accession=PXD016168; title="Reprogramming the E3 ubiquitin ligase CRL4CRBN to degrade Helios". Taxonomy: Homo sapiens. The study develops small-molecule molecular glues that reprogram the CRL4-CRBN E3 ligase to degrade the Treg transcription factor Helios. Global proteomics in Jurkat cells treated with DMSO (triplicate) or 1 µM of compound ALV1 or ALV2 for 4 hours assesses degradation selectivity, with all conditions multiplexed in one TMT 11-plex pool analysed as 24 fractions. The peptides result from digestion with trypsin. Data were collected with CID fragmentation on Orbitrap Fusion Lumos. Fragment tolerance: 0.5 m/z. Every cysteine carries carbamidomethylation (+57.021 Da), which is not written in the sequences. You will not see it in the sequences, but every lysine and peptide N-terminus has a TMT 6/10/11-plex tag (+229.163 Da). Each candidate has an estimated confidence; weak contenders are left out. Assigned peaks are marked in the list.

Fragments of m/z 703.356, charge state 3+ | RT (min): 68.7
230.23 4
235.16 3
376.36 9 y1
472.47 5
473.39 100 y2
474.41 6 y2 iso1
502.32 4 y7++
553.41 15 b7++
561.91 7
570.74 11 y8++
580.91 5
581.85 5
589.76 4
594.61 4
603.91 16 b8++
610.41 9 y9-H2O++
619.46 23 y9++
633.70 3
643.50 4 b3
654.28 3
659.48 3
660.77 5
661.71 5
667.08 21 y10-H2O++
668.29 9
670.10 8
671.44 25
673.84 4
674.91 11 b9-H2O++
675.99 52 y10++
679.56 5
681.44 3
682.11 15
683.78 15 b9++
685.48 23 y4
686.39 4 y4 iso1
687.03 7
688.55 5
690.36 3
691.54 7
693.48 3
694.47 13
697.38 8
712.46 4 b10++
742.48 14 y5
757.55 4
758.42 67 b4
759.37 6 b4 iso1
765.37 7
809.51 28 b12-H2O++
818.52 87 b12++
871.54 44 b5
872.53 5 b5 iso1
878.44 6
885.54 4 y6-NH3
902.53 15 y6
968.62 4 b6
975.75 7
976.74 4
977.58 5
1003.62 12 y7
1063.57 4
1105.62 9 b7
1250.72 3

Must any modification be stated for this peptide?
Nope.

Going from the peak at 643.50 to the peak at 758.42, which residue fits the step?
The match is aspartate (D): gap 114.92, residue mass 115.03.

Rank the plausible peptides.
YSYDIPHTCGPDPK 0.99

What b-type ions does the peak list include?
b3, b4, b5, b6, b7, b8, b9, b10 and b12.

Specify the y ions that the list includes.
y1, y2, y4, y5, y6, y7, y8, y9 and y10.